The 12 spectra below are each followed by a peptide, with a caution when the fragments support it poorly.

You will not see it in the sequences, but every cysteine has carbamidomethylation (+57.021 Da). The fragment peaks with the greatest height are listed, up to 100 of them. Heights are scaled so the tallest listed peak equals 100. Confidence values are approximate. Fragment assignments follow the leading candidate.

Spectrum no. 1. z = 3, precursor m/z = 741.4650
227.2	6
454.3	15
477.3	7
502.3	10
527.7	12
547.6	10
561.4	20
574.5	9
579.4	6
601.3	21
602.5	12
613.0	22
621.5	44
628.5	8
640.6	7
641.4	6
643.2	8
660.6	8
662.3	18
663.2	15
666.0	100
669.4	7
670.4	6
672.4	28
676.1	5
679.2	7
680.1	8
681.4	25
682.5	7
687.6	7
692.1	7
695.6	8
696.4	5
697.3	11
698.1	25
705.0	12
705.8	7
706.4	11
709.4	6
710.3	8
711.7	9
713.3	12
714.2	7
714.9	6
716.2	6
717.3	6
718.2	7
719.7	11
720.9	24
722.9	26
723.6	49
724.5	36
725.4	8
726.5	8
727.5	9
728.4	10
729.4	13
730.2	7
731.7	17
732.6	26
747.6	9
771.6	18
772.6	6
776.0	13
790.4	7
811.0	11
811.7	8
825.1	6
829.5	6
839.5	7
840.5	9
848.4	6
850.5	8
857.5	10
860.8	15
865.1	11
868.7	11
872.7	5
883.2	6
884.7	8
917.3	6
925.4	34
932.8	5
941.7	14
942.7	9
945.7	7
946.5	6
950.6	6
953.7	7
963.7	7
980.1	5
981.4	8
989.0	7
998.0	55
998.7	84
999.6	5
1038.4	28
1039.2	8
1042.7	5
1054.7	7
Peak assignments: -
Best candidate: no confident match

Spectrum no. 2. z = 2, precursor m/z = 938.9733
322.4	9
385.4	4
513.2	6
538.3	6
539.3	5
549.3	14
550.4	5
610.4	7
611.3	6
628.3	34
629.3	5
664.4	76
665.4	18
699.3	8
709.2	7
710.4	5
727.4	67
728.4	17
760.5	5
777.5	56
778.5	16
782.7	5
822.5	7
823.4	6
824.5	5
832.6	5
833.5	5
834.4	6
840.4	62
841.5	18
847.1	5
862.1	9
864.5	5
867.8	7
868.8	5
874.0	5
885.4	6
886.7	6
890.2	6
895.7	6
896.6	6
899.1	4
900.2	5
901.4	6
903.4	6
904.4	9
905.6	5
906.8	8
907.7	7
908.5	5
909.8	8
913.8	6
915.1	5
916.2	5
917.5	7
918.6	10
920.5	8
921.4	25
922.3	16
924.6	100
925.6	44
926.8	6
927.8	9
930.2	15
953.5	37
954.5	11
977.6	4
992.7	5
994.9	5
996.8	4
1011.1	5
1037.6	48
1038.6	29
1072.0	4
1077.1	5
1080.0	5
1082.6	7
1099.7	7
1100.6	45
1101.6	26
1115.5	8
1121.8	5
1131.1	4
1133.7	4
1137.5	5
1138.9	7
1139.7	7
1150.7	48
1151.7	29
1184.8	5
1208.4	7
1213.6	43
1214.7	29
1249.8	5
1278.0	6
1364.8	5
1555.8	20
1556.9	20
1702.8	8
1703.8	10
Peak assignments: -
Best candidate: unidentified

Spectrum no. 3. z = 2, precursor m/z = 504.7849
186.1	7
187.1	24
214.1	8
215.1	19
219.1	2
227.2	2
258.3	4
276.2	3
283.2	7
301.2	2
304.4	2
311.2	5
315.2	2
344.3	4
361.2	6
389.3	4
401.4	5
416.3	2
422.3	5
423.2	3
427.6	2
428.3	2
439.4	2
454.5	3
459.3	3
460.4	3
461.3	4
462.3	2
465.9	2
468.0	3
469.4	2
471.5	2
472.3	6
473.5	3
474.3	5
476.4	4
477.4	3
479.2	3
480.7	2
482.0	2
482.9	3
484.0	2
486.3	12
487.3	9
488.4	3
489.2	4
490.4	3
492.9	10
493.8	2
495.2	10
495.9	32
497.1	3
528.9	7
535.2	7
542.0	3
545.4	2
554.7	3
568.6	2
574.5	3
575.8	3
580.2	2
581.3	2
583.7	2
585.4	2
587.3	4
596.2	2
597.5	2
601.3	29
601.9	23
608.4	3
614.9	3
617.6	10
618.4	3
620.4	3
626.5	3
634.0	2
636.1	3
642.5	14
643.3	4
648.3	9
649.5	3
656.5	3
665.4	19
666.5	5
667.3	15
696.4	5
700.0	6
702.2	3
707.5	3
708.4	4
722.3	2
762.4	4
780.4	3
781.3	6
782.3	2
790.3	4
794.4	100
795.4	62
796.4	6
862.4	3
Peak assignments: a2 at 187.1, b2 at 215.1, y2 at 276.2, b3 at 344.3, b4-H2O at 489.2, precursor-H2O++ at 495.9, b5 at 620.4, y5-NH3 at 648.3, y5 at 665.4, y5 isotope at 666.5, y6 at 794.4, y6 isotope at 795.4, b7 at 862.4
Best candidate: TLEYLLEK
How sure: moderate, 65%

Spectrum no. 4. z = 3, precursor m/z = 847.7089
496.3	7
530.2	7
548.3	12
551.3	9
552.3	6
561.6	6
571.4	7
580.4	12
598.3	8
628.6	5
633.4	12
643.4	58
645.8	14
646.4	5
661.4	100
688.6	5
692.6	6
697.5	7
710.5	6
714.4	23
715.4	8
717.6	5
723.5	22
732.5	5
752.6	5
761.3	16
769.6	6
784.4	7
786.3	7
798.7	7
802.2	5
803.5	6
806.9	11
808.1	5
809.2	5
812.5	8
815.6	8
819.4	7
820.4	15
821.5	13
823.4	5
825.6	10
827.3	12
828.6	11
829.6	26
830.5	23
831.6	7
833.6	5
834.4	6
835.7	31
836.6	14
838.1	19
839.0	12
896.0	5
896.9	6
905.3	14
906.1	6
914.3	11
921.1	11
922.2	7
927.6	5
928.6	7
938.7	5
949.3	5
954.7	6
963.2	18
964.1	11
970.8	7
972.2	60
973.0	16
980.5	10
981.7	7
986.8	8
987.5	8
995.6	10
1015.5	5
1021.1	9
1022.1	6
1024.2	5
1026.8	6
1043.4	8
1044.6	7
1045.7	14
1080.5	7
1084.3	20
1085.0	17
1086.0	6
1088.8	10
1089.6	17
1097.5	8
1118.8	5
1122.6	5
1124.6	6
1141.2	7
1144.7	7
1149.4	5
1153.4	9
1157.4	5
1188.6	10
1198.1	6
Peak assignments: -
Best candidate: unidentified

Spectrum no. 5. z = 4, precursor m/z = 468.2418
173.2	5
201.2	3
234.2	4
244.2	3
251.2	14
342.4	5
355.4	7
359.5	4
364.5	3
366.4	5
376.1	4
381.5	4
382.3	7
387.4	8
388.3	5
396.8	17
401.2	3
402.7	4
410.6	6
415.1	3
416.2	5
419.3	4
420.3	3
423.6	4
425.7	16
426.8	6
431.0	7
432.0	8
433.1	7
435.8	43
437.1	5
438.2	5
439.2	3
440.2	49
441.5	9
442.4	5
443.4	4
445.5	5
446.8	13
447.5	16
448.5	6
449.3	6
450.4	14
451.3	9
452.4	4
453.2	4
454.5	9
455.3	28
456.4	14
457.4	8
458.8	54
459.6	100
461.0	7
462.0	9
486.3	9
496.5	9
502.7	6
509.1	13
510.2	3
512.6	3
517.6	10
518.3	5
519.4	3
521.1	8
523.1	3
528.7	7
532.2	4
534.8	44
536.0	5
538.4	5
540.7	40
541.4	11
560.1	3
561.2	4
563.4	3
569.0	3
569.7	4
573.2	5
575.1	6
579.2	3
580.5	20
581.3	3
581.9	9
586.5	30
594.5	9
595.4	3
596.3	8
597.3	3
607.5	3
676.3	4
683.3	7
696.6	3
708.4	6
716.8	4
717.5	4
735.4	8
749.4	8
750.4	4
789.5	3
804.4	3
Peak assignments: b2 at 251.2, b10+++ at 396.8, b11+++ at 425.7, y3 at 438.2, y4 or y9-H2O++ at 509.1, y14+++ at 540.7, y10++ at 581.9, b10++ at 594.5, y5 at 596.3, y5 isotope at 597.3, y6 at 683.3
Best candidate: LHDINDKITHSSAYQK
How sure: very strong, 99%
Modified residues: none
Formula: C81H128N24O27
Residues the ladder does not order: L1-H2, D3-D6, K7-H10, S12-A13, Y14-K16

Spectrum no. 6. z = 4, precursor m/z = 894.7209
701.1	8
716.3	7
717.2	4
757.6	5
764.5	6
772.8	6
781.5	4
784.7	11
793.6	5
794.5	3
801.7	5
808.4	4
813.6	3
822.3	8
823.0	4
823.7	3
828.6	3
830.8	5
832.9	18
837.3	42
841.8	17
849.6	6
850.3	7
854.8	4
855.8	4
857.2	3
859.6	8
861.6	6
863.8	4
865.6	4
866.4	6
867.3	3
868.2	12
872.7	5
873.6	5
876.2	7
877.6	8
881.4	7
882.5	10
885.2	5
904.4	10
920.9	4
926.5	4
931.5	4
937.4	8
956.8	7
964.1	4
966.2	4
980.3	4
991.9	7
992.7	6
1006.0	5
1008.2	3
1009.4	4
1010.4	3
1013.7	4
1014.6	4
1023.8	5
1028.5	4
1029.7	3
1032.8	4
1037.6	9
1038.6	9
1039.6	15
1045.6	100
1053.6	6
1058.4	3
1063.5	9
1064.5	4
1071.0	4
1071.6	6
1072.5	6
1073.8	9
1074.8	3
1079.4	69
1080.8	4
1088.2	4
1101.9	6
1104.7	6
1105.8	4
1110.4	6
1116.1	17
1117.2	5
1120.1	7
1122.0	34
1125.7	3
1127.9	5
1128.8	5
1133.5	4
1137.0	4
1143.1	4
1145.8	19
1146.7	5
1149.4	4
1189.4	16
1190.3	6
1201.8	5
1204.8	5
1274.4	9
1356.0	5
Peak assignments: -
Best candidate: unassigned

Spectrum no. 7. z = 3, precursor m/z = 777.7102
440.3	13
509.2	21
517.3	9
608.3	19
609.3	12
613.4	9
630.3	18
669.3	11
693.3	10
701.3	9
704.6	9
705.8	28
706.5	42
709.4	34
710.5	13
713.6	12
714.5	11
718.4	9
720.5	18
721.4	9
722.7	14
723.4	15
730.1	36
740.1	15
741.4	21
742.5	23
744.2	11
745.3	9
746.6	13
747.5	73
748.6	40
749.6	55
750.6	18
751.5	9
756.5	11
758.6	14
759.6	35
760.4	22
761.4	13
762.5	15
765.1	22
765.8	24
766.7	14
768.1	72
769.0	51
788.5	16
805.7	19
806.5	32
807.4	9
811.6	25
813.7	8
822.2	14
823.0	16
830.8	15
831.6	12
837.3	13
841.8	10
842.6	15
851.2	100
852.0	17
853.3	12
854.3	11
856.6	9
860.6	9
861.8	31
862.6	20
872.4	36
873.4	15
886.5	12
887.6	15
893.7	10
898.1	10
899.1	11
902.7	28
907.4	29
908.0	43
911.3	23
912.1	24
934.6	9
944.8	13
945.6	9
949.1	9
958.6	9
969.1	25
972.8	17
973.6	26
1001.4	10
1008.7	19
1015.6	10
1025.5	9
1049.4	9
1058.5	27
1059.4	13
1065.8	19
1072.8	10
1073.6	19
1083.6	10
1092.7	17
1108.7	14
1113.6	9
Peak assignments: -
Best candidate: no confident match

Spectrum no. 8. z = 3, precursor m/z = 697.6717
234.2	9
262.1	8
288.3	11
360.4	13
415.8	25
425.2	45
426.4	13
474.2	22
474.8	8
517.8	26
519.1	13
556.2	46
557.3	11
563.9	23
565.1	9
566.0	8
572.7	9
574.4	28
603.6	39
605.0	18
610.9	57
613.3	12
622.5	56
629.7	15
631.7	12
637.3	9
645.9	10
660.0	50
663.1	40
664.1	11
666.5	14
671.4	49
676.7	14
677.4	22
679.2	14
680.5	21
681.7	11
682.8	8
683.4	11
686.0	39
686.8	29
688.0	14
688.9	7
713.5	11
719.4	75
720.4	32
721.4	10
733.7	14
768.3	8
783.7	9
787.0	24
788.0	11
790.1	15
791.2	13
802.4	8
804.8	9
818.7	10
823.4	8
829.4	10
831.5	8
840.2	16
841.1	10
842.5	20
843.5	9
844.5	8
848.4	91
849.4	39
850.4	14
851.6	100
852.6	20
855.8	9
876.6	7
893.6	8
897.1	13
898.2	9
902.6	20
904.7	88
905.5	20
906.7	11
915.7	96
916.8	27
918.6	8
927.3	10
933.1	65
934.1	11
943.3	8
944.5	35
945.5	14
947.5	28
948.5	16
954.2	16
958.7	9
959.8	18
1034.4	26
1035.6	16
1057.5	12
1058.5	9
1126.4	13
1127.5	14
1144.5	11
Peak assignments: -
Best candidate: unassigned

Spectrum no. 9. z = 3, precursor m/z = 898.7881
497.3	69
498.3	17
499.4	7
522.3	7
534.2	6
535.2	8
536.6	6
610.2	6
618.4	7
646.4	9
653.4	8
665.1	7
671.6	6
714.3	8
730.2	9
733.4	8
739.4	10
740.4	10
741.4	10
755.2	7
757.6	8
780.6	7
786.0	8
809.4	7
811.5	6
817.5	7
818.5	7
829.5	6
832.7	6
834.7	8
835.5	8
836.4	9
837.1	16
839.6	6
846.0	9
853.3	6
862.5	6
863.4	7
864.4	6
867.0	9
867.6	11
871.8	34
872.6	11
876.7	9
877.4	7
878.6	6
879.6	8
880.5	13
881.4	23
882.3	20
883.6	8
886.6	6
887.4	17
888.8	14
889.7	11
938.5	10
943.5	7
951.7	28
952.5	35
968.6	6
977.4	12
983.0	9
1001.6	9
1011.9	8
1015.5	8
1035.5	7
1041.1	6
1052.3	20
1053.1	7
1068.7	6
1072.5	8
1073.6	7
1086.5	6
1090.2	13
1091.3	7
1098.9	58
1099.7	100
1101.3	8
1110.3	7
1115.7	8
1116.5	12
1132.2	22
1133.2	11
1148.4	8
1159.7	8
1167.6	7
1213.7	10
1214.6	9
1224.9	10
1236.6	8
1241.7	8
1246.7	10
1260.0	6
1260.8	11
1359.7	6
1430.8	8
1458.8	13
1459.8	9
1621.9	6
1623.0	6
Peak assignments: -
Best candidate: none found

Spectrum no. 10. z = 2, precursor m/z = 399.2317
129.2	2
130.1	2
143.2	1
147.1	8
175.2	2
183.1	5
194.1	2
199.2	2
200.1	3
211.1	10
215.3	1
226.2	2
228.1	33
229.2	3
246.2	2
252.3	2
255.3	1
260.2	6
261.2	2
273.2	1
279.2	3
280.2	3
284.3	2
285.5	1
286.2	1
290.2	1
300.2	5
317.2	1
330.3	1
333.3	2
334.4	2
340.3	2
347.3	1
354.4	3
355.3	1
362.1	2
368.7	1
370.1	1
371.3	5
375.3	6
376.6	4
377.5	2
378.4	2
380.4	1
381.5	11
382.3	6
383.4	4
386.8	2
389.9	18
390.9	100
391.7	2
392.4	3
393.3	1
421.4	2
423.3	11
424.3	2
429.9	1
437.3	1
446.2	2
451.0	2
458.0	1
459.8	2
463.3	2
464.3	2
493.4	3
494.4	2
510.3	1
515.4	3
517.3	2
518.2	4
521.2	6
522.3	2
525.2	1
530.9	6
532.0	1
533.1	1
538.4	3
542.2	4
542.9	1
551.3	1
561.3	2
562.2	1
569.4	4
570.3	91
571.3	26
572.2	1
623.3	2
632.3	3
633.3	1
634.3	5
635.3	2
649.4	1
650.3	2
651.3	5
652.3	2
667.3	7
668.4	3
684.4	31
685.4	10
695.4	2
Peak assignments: -
Best candidate: unknown

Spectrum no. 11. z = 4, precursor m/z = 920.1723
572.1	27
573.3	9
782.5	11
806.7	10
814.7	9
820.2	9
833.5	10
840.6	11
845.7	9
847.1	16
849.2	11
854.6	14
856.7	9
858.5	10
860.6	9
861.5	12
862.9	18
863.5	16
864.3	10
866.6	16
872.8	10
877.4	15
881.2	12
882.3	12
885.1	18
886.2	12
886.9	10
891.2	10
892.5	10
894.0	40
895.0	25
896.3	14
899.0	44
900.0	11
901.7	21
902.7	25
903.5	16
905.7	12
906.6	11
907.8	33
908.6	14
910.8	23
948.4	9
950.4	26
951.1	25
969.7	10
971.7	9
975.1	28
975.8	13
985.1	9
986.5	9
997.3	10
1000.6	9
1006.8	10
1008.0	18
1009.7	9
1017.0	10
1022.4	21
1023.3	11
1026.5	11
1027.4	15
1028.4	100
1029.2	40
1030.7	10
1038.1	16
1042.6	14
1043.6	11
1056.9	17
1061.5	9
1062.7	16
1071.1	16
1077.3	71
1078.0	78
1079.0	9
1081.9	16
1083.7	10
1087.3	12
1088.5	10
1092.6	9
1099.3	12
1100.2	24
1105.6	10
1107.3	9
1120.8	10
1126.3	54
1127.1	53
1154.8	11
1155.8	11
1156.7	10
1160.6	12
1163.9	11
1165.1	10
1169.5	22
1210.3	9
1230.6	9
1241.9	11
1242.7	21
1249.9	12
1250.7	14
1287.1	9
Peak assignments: -
Best candidate: unknown

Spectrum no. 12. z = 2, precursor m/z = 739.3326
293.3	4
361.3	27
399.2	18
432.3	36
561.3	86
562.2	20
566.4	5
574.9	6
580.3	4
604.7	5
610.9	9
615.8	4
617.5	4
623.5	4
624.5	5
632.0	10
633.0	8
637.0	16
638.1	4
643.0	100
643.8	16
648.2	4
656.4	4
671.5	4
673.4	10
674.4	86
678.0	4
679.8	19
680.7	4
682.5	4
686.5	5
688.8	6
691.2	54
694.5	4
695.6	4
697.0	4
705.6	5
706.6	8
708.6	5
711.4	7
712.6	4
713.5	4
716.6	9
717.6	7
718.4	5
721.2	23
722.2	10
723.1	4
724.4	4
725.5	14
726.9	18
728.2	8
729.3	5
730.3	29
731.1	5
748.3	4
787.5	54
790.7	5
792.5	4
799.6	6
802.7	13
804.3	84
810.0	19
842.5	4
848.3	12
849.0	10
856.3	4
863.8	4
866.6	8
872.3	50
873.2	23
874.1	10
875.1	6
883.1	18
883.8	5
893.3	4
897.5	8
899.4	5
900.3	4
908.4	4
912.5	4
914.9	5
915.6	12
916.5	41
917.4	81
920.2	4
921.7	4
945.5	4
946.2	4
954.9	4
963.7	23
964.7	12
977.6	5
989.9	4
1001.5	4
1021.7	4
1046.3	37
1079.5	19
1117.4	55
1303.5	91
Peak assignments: -
Best candidate: not identified

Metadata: Derived from Magallana gigas. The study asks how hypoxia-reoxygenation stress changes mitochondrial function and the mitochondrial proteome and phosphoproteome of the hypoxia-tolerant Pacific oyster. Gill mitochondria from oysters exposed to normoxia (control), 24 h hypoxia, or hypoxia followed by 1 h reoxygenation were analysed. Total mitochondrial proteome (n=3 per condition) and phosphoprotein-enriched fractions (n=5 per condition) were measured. The sample: material: gill mitochondria; extract: phosphoprotein-enriched mitochondrial proteins. The protease used was trypsin. Fragments were measured at unit resolution, so match them within 0.5 m/z.